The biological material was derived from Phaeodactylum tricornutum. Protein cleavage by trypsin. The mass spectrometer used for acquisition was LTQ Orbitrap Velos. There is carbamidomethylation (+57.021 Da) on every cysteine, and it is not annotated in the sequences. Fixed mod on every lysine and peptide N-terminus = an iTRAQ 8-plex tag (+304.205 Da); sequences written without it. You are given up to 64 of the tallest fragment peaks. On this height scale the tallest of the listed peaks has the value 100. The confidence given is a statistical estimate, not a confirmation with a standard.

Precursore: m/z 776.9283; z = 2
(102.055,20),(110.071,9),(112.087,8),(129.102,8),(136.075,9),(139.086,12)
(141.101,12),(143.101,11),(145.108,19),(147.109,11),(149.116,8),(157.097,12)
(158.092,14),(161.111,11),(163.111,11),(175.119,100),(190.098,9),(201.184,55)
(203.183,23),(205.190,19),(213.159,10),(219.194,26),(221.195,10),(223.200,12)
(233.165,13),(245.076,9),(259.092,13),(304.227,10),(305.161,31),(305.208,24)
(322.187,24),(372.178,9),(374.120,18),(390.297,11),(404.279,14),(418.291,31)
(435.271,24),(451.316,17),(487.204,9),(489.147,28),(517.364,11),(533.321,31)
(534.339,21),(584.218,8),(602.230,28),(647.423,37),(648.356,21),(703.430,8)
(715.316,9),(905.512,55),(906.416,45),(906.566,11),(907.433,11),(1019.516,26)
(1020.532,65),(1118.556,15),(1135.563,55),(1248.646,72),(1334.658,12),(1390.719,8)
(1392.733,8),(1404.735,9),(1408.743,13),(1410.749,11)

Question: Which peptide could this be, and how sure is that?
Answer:
1. IDDEELVLFR, probability 0.99

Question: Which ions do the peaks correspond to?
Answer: y1 175.119, y8 1020.532, y7 905.512, y9 1135.563, y5 647.423, b1 418.291, y2-NH3 305.161, b2 533.321, int(DDEE) 489.147, b6 1019.516, y3 435.271, y2 322.187, b3 648.356, y4 534.339, imm. E 102.055, int(DEE) 374.120, y1-NH3 158.092, int(EE) 259.092, a1 390.297, int(LV) 213.159, int(DE) 245.076, int(DEEL) 487.204, int(EEL) 372.178, imm. R-NH3 112.087